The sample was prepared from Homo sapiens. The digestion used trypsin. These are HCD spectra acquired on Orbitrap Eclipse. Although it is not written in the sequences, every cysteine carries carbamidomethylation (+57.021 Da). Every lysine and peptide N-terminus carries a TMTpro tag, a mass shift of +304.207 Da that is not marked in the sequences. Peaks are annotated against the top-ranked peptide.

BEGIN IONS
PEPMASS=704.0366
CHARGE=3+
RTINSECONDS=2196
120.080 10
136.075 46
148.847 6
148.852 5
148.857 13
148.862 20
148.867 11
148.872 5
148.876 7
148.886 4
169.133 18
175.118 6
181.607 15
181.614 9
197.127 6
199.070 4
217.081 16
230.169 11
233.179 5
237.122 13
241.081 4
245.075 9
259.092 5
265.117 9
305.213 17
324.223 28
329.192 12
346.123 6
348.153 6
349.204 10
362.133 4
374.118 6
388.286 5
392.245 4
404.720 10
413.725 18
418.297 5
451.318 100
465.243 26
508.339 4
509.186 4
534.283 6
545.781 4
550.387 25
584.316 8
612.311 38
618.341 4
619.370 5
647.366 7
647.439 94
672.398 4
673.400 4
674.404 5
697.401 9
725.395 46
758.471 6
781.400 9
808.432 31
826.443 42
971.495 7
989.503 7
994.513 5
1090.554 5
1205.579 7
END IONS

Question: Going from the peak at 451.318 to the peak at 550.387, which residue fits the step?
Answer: Observed difference: 99.069. Matching residue: valine (V). Residue mass: 99.068.

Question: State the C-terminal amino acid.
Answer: Lysine (K).

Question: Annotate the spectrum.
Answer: y(1) at 451.318 | y(2) at 550.387 | y(3) at 647.439 | y(3)^2 at 324.223 | b(1) at 465.243 | b(2) at 612.311 | b(3) at 725.395 | b(4) at 826.443 | b(5) at 989.503 | b(6) at 1090.554 | b(7) at 1205.579 | y(4)-18 at 758.471 | b(4)-18 at 808.432 | b(5)-18 at 971.495 | a(2) at 584.316 | a(3) at 697.401 | int. PV-28 at 169.133 | int. PV at 197.127 | int. TD-18 at 199.070 | int. TD at 217.081 | int. TY-28 at 237.122 | int. EE-18 at 241.081 | int. DE at 245.075 | int. EE at 259.092 | int. TY at 265.117 | int. TDE at 346.123 | int. DEE at 374.118 | int. YTDE at 509.186 | imm. F at 120.080 | imm. Y at 136.075 | intact tag at 305.213

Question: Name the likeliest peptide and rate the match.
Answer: CFITYTDEEPVK (99%)

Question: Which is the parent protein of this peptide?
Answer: Heterogeneous nuclear ribonucleoprotein D-like (HNRNPDL, O14979), residues 277 to 288.

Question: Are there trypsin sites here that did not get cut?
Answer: None present.

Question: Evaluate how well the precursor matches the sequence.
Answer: The computed m/z is 704.0389; the error is therefore -3.3 ppm.

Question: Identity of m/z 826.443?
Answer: Peak at m/z 826.443, assigned b(4): the first 4 residues (CFIT), charge 1+.